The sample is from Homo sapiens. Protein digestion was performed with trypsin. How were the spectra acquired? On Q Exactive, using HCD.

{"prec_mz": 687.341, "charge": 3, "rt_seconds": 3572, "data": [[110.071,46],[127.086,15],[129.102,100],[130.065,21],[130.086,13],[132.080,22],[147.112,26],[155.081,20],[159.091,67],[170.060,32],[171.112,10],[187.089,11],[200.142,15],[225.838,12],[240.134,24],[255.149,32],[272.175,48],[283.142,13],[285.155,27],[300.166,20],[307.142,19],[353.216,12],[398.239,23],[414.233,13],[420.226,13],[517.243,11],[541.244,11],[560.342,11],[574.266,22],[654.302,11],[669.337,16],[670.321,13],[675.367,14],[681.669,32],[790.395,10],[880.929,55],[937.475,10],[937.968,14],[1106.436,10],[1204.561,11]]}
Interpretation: WLDALEKGELDDN[Deamidated]GDLKK, strong, 90%
Mods: deamidation on N13; Formula: C90H142N22O33; Calculated mass: 2059.0110 Da; Matched intensity: 49%; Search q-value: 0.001; Organism: Homo sapiens; Observed mass: 2059.001 Da
Annotated peaks:
| m/z | ion |
|---|---|
| 147.112 | y(1) |
| 560.342 | y(5) |
| 675.367 | y(6) |
| 790.395 | y(7) |
| 1204.561 | y(11) |
| 880.929 | y(16)++ |
| 937.475 | y(17)++ |
| 300.166 | b(2) |
| 129.102 | y(1)-H2O |
| 130.086 | y(1)-NH3 |
| 420.226 | b(7)-NH3++ |
| 272.175 | a(2) |
| 681.669 | prec-NH3+++ |
| 414.233 | internal-GDLK |
| 159.091 | immonium W |